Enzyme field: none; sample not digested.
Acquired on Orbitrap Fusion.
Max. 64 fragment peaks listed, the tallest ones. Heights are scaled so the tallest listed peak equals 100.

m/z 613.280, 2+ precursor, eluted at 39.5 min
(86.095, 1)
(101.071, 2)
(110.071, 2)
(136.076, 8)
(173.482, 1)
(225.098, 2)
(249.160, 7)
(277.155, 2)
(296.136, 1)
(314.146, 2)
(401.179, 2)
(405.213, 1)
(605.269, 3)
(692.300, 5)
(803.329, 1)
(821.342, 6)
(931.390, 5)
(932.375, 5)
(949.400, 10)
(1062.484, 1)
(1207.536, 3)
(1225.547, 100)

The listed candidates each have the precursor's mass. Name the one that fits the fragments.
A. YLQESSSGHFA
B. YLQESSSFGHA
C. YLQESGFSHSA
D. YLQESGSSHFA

YLQESGFSHSA (C). In terms of matched b and y ions, the counts are 7 for A, 7 for B, 9 for C and 7 for D.

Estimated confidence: almost certain, 99%
Identified fragments: imm. L/I 86.095, imm. Q 101.071, imm. H 110.071, imm. Y 136.076, a2 249.160, b2 277.155, y3-18 296.136, y3 314.146, y4 401.179, b3 405.213, y6 605.269, y7 692.300, y8-18 803.329, y8 821.342, y9-18 931.390, y9-17 932.375, y9 949.400, y10 1062.484, p 1225.547